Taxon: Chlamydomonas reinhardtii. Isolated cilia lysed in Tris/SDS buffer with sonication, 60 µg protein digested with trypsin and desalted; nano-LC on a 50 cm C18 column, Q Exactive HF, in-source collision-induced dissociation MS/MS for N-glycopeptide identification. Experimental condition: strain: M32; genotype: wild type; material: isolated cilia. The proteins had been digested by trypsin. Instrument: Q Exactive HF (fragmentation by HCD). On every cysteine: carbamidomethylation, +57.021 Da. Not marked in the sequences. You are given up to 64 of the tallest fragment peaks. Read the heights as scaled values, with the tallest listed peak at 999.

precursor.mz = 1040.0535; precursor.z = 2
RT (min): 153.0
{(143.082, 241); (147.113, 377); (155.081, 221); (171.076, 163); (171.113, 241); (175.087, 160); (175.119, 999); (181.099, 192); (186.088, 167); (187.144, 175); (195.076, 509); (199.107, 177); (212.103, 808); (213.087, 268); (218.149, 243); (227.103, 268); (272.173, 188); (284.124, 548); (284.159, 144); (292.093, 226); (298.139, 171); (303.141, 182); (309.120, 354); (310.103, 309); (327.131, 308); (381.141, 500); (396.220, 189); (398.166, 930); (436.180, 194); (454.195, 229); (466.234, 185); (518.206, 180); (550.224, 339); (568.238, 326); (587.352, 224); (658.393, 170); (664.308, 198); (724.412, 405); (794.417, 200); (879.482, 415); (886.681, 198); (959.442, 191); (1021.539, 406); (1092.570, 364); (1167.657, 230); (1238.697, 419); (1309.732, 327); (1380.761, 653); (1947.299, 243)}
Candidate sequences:
1. NPDASTIAAATQTLHNLAAAK (very high)
Modifications: none
Elemental formula: C88H147N27O31
Calculated monoisotopic mass: 2078.0756 Da
Error: +8.1 ppm
Intensity explained: 52%
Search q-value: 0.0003
Taxon: Chlamydomonas reinhardtii
Specificity: one end was not made by the enzyme
Residues whose order the peaks leave open: N1-P2, S5-I7, T11-L14, N16-A19
Interpreted peaks: 147.11 y1; 218.15 y2; 587.35 y6; 724.41 y7; 1167.66 y11; 1238.70 y12; 1309.73 y13; 1380.76 y14; 212.10 b2; 327.13 b3; 398.17 b4; 195.08 b2-NH3; 309.12 b3-H2O; 310.10 b3-NH3; 381.14 b4-NH3; 568.24 b6-H2O; 143.08 int. AA; 213.09 int. PD; 284.12 int. PDA